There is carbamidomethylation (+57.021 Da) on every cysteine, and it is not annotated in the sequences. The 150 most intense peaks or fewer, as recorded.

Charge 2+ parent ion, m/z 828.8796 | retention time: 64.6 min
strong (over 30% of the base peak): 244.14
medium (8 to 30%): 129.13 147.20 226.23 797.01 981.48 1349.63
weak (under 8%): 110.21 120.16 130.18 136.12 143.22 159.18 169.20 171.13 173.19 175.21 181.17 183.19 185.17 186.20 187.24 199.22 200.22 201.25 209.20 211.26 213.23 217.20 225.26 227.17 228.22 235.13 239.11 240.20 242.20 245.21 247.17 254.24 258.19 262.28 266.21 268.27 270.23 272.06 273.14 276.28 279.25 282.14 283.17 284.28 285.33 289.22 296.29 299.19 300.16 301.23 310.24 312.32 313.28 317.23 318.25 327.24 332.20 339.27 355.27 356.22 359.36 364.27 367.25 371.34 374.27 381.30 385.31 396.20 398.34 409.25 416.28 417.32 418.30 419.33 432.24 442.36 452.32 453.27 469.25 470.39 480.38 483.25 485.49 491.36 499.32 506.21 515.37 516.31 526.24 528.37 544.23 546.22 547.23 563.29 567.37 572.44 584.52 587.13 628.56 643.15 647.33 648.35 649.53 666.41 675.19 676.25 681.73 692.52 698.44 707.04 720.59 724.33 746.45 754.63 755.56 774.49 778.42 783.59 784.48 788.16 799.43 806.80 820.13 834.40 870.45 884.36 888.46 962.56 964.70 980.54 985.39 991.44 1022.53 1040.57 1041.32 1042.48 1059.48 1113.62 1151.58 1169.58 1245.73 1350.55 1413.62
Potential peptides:
  M[Oxidation]PEGLAGGTEGIFDPK with a sodium ion in place of a proton (+21.982 Da); the site is not settled | strong
Observed mass: 1655.745 Da
Marked peaks:
y1-H2O: 129.13
y1: 147.20
a2: 217.20
y2-H2O: 226.23
y2: 244.14
b3-H2O: 356.22
y3: 359.36
b3: 374.27
a5: 516.31
b5: 544.23
b10: 981.48
y9: 985.39
y10: 1042.48
y11: 1113.62
b14: 1413.62

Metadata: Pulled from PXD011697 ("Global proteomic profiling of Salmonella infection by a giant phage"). The sample: organism: Salmonella enterica serovar Typhimurium; material: cells; medium: M9CA medium with glucose. The digestion used trypsin. The instrument in this experiment was Orbitrap Fusion Lumos. MS2 resolution: low (0.5 m/z tolerance).